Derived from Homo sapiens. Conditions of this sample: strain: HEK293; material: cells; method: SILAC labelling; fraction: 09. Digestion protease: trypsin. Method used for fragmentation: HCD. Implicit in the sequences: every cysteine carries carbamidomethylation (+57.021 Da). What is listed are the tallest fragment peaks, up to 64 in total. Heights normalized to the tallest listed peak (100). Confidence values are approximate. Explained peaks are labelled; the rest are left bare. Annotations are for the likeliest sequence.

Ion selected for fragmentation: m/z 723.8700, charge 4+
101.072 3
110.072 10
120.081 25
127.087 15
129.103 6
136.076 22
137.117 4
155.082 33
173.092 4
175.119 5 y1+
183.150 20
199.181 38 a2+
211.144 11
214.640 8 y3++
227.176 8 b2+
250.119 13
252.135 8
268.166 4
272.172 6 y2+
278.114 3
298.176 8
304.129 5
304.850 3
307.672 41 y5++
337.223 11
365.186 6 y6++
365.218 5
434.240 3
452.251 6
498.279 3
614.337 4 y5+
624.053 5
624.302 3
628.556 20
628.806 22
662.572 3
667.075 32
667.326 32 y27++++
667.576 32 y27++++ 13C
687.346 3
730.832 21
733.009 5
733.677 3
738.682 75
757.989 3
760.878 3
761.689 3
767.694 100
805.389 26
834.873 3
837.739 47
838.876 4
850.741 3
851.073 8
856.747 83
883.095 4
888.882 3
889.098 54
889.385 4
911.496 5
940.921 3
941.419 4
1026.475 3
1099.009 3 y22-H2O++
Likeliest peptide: LIPGPLSPVARGGSNGGSNVGM[Oxidation]EDGERPR 60%; or another sequence or form 40%
Measured neutral mass: 2891.451 Da